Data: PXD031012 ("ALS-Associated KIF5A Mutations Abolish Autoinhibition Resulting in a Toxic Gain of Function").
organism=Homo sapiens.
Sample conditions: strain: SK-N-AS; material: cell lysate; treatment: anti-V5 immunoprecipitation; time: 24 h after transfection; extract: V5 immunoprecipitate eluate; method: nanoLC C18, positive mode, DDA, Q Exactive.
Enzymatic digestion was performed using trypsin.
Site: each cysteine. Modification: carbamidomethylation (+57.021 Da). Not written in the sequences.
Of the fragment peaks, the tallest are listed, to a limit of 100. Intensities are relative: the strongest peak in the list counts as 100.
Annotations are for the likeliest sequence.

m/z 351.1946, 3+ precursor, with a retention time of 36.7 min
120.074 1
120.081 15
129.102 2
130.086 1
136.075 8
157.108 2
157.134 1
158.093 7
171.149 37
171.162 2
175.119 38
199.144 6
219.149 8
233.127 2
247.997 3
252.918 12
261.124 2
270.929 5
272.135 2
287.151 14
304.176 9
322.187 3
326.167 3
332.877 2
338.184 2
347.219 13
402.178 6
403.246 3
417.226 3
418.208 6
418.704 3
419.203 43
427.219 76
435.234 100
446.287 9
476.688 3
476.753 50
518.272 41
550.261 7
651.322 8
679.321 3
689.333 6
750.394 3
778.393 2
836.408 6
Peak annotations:
ion	m/z
y1+ +R	175.12
y2+ +Y	338.18
y3+ +P	435.23
y4+ +D	550.26
y6++ +FR	427.22
y7++ +V	476.75
b2+ +VV	199.14
y1-H2O+	157.11
y1-NH3+	158.09
y3-H2O+	417.23
y3-NH3+	418.21
y5-NH3+	689.33
y6-NH3+	836.41
y6-NH3++	418.70
a2+	171.15
internal PY-CO	233.13
internal PY	261.12
internal RD	272.14
internal FR	304.18
internal VFR	403.25
internal FRD	419.20
internal VFRD	518.27
imm(F)	120.08
imm(Y)	136.08
Sequences that fit:
  VVFRDPYR (prob. 99%)
Theoretical neutral mass: 1050.5611 Da | Precursor mass error: +0.9 ppm | Matched intensity: 82% | Cleavages seen: 6 of 7 | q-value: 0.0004 | Source protein: Large ribosomal subunit protein uL2 (RPL8, P62917) | Residues: 61-68 | Observed mass: 1050.562 Da